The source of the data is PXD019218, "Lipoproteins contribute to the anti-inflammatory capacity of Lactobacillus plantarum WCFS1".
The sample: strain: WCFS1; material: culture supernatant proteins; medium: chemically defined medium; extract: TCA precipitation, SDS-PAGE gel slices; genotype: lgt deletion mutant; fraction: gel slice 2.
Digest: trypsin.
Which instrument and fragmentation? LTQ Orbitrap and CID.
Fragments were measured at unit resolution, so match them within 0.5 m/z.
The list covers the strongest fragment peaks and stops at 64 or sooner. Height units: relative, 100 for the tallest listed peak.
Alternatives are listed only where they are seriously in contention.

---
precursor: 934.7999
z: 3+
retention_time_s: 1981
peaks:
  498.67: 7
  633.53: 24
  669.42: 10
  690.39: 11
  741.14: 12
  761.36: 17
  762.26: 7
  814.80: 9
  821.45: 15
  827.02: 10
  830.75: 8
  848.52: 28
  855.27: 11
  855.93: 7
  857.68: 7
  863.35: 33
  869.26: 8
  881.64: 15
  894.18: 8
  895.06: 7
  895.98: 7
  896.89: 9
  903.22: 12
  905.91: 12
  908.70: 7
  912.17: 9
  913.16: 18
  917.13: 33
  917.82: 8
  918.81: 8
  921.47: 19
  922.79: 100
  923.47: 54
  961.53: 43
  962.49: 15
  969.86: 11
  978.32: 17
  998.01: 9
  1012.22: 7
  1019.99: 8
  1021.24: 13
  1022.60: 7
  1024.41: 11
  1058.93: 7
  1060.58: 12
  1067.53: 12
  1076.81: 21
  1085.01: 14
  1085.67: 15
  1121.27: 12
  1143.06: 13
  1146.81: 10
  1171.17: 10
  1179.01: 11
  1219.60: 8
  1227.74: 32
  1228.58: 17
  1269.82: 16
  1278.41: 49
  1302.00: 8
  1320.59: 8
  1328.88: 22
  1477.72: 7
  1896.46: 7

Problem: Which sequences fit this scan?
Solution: QYNTYKSQYGSSFSTVLSQNGLTTK
Certainty: 99%

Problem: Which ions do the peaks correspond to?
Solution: y6 at 633.53, y7 at 761.36, y7 13C at 762.26, b14^2+ at 821.45, y8 at 848.52, b15-18^2+ or b15-17^2+ at 863.35, b16^2+ at 921.47, y9 at 961.53, y9 13C at 962.49, b17^2+ at 978.32, y10 at 1060.58, y20^2+ at 1067.53, b19-18^2+ at 1076.81, b19^2+ at 1085.67, b21^2+ at 1171.17, b22^2+ at 1227.74, b23^2+ at 1278.41, b11 at 1320.59, b24^2+ or y24-18^2+ at 1328.88

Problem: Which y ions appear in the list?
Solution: y6, y7, y8, y9, y10 and y20.

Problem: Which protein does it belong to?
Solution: Foldase protein PrsA 1 (prsA1, Q88X05), residues 77 to 101.